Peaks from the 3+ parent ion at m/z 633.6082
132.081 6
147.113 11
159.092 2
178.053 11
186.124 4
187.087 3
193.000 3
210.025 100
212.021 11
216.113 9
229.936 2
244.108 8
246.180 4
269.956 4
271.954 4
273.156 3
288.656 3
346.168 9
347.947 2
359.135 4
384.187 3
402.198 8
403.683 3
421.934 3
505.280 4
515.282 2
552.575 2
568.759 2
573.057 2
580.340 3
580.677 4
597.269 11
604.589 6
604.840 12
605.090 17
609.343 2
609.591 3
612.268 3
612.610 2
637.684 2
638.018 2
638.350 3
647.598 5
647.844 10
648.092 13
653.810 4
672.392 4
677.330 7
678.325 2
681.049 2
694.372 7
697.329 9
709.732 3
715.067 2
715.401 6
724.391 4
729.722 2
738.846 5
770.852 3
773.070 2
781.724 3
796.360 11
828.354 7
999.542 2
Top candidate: GWDM[Oxidation]SLGSKDDDRGMGR
Chance of being right: 99%
Lower-ranked matches: none
PTMs: oxidation on M4
Chemical formula: C75H119N25O29S2
Monoisotopic mass: 1897.8047 Da
Precursor mass error: -1.0 ppm
Matched peaks:
mz,ion
288.656,y5^2
346.168,y6^2
403.683,y7^2
568.759,y10^2
597.269,y11^2
653.810,y12^2
697.329,y13^2
770.852,y14^2
828.354,y15^2
552.575,y15^3
244.108,b2
359.135,b3
738.846,y14-CH4SO^2
796.360,y15-CH4SO^2
216.113,a2
159.092,imm. W

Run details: Source species: Arabidopsis thaliana. Peptides were produced with trypsin as the protease.